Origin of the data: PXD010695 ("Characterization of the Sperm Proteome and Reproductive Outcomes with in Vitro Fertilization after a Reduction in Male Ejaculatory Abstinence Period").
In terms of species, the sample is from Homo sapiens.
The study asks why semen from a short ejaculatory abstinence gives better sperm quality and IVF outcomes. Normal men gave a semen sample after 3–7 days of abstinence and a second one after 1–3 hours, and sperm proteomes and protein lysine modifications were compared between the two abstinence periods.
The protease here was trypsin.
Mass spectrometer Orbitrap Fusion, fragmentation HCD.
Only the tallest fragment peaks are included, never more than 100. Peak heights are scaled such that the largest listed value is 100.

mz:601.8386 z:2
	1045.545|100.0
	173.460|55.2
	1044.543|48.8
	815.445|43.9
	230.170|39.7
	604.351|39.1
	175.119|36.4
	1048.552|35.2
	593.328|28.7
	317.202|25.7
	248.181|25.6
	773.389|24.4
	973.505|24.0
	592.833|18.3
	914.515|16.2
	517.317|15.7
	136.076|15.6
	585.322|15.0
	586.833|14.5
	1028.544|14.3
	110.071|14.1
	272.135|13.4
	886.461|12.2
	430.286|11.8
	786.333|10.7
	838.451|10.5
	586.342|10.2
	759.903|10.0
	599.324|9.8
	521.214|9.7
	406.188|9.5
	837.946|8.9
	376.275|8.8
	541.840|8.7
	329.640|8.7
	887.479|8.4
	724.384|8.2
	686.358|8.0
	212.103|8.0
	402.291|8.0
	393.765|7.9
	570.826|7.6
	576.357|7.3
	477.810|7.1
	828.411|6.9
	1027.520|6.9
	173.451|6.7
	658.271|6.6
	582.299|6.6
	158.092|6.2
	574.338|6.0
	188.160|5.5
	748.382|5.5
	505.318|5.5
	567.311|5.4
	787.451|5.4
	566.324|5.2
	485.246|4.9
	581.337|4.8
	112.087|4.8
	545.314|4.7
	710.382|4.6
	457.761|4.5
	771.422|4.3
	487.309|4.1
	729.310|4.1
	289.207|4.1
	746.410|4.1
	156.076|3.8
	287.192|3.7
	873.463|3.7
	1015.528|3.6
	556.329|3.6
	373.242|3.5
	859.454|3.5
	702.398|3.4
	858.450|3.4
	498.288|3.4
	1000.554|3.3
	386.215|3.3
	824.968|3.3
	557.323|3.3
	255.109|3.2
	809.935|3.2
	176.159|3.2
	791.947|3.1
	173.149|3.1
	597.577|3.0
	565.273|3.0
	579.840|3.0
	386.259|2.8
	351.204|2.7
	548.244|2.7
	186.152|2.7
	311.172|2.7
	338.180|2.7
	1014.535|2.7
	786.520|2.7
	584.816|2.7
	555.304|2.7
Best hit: [TMT6plex]-SISSPNVNR (confident)
Elemental formula: C47[13C]4H88N15[15N]O17
Monoisotopic mass: 1201.6618 Da
Share of listed intensity explained: 37%
Bonds covered: 7 of 8
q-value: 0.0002
Source protein: Kinesin-like protein KIF13B (KIF13B, Q9NQT8)
Protein positions: 1379-1387
Measured neutral mass: 1201.663 Da
Stretches of unproven order: P5-N6
Interpreted peaks: {"imm R-NH3": 112.087, "y1-NH3": 158.092, "y1": 175.119, "cleaved tag": 230.170, "y2-NH3": 272.135, "a1": 289.207, "internal-PNV": 311.172, "b1": 317.202, "a2": 402.291, "b2": 430.286, "y4-NH3": 485.246, "b3": 517.317, "a4": 576.357, "y5-NH3": 582.299, "b4-H2O": 586.342, "precursor-H2O++": 592.833, "precursor-NH3++": 593.328, "y5": 599.324, "b4": 604.351, "y6": 686.358, "y7": 773.389, "a6": 787.451, "b6": 815.445, "b7": 914.515, "b8": 1028.544}